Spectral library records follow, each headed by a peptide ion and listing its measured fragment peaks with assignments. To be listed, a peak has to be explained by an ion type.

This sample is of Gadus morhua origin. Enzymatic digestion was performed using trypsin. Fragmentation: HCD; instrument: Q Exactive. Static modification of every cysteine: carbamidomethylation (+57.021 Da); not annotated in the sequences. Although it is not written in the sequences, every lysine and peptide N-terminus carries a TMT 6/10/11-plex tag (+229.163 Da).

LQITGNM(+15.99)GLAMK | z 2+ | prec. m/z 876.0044
230.170 / 530 [intact tag]
315.260 / 90 [a1]
343.254 / 181 [b1]
376.276 / 234 [y1]
443.318 / 52 [a2]
471.313 / 317 [b2]
507.316 / 87 [y2]
556.403 / 43 [a3]
578.354 / 141 [y3]
584.398 / 132 [b3]
685.446 / 57 [b4]
691.437 / 37 [y4]
742.467 / 41 [b5]
748.459 / 113 [y5]
828.512 / 75 [a6]
831.496 / 49 [y6-CH4SO]
844.002 / 1000 [prec-CH4SO++]
856.510 / 60 [b6]
945.537 / 29 [y7-CH4SO]
996.564 / 56 [b8-CH4SO]
1002.560 / 122 [y8-CH4SO]
1103.609 / 129 [y9-CH4SO]
1109.650 / 54 [b9-CH4SO]
1180.688 / 76 [b10-CH4SO]
1216.690 / 56 [y10-CH4SO]
1311.726 / 34 [b11-CH4SO]
1344.748 / 50 [y11-CH4SO]
Estimated probability: 99%